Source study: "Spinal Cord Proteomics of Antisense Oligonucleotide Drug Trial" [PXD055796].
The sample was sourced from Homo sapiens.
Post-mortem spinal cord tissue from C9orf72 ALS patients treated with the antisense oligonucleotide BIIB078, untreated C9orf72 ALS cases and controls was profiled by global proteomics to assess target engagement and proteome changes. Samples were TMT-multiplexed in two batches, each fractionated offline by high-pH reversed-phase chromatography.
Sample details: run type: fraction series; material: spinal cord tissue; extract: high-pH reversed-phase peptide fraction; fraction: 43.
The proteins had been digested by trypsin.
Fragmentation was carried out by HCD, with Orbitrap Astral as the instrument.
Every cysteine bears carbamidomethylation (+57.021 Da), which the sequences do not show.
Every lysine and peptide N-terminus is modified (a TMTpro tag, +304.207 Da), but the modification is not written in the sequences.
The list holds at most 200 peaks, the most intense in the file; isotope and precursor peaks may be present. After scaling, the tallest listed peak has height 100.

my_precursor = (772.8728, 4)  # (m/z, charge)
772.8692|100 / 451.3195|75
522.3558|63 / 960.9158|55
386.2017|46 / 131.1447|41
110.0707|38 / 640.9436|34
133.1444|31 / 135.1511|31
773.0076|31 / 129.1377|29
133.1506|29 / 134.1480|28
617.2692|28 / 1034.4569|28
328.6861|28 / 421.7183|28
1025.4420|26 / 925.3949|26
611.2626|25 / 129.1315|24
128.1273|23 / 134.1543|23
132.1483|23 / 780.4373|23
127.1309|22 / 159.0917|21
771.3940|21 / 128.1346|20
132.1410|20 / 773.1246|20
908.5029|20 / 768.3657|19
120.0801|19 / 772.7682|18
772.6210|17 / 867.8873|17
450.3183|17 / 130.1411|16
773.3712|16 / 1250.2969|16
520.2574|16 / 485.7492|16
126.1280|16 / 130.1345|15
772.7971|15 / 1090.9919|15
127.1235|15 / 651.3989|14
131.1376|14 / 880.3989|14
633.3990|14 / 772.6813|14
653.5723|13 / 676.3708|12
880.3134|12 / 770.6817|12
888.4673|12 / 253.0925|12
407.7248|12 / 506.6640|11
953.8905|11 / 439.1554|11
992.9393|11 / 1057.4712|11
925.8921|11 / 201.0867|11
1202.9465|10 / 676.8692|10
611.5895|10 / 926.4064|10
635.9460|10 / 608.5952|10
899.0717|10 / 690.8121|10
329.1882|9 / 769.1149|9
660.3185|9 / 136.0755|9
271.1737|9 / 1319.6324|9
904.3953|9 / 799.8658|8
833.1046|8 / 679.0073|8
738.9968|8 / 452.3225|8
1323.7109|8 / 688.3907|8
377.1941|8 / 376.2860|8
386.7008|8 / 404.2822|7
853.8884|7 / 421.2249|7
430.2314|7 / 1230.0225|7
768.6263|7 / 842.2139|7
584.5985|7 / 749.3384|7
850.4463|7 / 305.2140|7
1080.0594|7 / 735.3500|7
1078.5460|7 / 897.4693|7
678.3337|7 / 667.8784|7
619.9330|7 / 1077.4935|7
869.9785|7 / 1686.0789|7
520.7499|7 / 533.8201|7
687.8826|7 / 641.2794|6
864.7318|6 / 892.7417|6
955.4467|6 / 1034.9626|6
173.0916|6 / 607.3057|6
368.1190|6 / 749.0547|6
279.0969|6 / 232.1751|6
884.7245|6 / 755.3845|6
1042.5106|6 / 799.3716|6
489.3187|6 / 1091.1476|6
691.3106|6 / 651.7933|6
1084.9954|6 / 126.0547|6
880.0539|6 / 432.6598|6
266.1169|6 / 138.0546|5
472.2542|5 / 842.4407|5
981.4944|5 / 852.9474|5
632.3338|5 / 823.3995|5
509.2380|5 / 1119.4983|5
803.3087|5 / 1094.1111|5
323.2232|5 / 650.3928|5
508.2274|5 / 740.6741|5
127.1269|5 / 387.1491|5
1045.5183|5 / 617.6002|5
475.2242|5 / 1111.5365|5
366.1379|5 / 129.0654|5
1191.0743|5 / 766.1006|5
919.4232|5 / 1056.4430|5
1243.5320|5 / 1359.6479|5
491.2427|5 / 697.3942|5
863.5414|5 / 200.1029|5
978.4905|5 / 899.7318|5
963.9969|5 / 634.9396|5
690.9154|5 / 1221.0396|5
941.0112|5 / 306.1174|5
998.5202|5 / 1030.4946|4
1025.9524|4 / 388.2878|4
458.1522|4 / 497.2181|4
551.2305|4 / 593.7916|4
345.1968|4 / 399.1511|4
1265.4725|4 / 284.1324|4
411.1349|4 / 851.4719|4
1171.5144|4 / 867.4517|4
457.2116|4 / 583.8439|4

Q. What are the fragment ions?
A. H immonium (110.0707); F immonium (120.0801); tag reporter (126.1280); tag reporter (127.1235); tag reporter (127.1269); tag reporter (127.1309); tag reporter (128.1273); tag reporter (128.1346); GA internal (129.0654); tag reporter (129.1315); tag reporter (129.1377); tag reporter (130.1345); tag reporter (130.1411); tag reporter (131.1376); tag reporter (131.1447); tag reporter (132.1410); tag reporter (132.1483); tag reporter (133.1444); tag reporter (133.1506); tag reporter (134.1480); tag reporter (134.1543); tag reporter (135.1511); Y immonium (136.0755); AE-CO internal (173.0916); AQ internal (200.1029); AE internal (201.0867); HN[+0.9840] internal (253.0925); b2^2+ (271.1737); DY internal (279.0969); tag ion (305.2140); b3^2+ (328.6861); b3^2+ isotope (329.1882); HN[+0.9840]D internal (368.1190); a1 (376.2860); b4-H2O^2+ (377.1941); b4^2+ (386.2017); b4^2+ isotope (386.7008); GAEE internal (387.1491); b1 (404.2822); b5^2+ (421.7183); HN[+0.9840]DA internal (439.1554); y1 (451.3195); y1 isotope (452.3225); b6^2+ (485.7492); b7-H2O^2+ (520.2574); b7-NH3^2+ (520.7499); y2 (522.3558); b8-H2O^2+ (593.7916); b13^3+ (617.2692); b13^3+ isotope (617.6002); y3-H2O (633.3990); b14^3+ (640.9436); b14^3+ isotope (641.2794); y3 (651.3989); b9-NH3^2+ (651.7933); b9^2+ (660.3185); precursor-H2O^4+ (768.3657); precursor-NH3^4+ (768.6263); precursor^4+ (772.8692); precursor^4+ isotope (773.1246); precursor^4+ 2nd isotope (773.3712); y4 (780.4373); b11^2+ (799.3716); b5 (842.4407); y5 (851.4719); b12^2+ (867.8873); b21^3+ (880.0539); y6 (908.5029); b13^2+ (925.3949); b13^2+ isotope (925.8921); b14^2+ (960.9158); b15-H2O^2+ (1025.4420); b15-H2O^2+ isotope (1025.9524); b15^2+ (1034.4569); b15^2+ isotope (1034.9626); b16^2+ (1090.9919); b17^2+ (1119.4983); b9 (1319.6324)

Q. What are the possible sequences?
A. VHN[+0.9840]DAQSFDYDHDAFLGAEEAK - 98%

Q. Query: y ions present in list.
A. y1, y2, y3, y4, y5 and y6.

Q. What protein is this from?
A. Calumenin (CALU, O43852), residues 38 to 59.

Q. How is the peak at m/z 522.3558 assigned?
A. The signal at m/z 522.3558 is annotated y2: the last 2 residues (AK), charge 1+.

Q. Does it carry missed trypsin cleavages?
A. No site was missed.